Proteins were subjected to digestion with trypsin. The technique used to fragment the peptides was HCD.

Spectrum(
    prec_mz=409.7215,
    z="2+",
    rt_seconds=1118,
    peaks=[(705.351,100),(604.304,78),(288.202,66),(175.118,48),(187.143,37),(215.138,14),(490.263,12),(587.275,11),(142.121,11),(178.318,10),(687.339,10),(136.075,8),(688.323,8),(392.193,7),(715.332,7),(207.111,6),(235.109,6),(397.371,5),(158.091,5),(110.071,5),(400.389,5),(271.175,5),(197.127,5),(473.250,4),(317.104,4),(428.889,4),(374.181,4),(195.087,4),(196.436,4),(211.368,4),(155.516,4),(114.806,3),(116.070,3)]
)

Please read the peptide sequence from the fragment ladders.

With a charge of 2+, the precursor at m/z 409.7215 amounts to 817.428 Da as a neutral molecule.

y-ion ladder, read starting at the C-terminus, from H2O plus a proton (19.018):
y1 175.118: +156.100 = R
y2 288.202: +113.084 = L/I
y4 490.263: +202.061 = maybe A + M, or D + S; order not shown
y5 604.304: +114.041 = N
y6 705.351: +101.047 = T
From: last y ion; to: whole peptide (MH+); difference: 113.08 = L/I

Together the steps give LTN{202.061}LR, with each open stretch written as its mass. L = Leu or Ile.

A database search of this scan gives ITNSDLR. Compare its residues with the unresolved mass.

- SD: calculated 202.059, observed 202.061
Peptide mass: 817.429 Da (calculated).

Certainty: fairly high
Ions assigned:
| m/z | ion |
|---|---|
| 175.12 | y1 |
| 288.20 | y2 |
| 490.26 | y4 |
| 604.30 | y5 |
| 705.35 | y6 |
| 215.14 | b2 |
| 158.09 | y1-NH3 |
| 271.18 | y2-NH3 |
| 587.28 | y5-NH3 |
| 687.34 | y6-H2O |
| 688.32 | y6-NH3 |
| 197.13 | b2-H2O |
| 187.14 | a2 |